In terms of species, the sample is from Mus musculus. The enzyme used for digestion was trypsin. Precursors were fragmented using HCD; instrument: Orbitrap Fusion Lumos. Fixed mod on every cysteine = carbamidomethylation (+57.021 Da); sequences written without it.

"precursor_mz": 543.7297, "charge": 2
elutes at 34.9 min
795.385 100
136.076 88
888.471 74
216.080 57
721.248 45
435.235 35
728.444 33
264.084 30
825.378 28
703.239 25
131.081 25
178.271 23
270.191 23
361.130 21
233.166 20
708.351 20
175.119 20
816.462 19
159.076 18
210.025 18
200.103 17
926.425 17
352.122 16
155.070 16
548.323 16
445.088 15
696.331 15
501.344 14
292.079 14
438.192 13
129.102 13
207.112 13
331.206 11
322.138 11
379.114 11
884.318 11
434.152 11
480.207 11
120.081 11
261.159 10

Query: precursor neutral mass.
The value is 1085.445 Da, the product of (m/z − 1.00728) and 2.

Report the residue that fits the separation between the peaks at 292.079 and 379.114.
The spacing comes out at 87.035. That corresponds to serine (S), residue mass 87.032.

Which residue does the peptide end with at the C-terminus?
R, that is, arginine.

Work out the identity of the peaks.
175.119 is y1 +R | 435.235 is y3 +PY | 548.323 is y4 +L | 708.351 is y5 +C | 795.385 is y6 +S | 926.425 is y7 +M | 292.079 is b2 +CM | 379.114 is b3 +S | 264.084 is a2 | 136.076 is Imm-Y

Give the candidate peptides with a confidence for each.
1. CMSCLPYR: firm

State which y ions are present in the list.
y1, y3, y4, y5, y6 and y7.

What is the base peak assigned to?
m/z 795.385 represents y6, namely the last 6 residues (SCLPYR), charge 1+.

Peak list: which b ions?
b2 and b3.